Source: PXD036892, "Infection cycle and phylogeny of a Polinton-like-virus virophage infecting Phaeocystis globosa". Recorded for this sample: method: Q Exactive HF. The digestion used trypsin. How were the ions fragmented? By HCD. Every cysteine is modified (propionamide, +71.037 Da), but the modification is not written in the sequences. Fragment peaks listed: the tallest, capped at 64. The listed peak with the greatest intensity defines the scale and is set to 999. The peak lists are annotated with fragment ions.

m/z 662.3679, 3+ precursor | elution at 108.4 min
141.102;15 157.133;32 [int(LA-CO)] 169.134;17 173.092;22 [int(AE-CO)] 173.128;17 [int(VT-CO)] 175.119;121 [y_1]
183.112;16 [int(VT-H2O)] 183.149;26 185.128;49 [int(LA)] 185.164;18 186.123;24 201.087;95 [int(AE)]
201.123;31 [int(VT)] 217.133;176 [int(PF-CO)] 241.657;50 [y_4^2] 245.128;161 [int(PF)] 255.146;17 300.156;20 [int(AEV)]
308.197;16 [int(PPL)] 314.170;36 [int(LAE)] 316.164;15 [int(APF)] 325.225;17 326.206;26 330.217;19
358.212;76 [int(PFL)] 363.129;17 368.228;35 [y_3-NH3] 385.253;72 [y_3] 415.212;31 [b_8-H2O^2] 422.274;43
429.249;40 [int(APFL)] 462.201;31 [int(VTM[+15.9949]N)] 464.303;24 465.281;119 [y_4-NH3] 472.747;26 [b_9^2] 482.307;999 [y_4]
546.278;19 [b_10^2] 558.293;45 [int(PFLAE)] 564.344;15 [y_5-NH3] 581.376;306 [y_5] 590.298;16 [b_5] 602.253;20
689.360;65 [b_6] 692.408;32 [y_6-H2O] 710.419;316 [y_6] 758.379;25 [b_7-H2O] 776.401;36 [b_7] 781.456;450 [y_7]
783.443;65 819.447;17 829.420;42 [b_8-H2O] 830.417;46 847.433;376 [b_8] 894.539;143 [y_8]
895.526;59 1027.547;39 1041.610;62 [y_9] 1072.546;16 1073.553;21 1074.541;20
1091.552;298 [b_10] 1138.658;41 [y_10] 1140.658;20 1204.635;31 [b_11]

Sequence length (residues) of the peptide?
It contains 18 residues.

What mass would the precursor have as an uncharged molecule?
It is 1984.082 Da, since (m/z − 1.00728) × 3 gives that value.

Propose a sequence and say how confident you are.
KVTM[+15.9949]NVSAPFLAEVPPLR, probability 0.99

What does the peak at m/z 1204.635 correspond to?
m/z 1204.635, ion b_11, the first 11 residues (KVTMNVSAPFL), charge 1+.

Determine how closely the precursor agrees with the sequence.
Theoretical m/z = 662.3678, thus error = +0.2 ppm.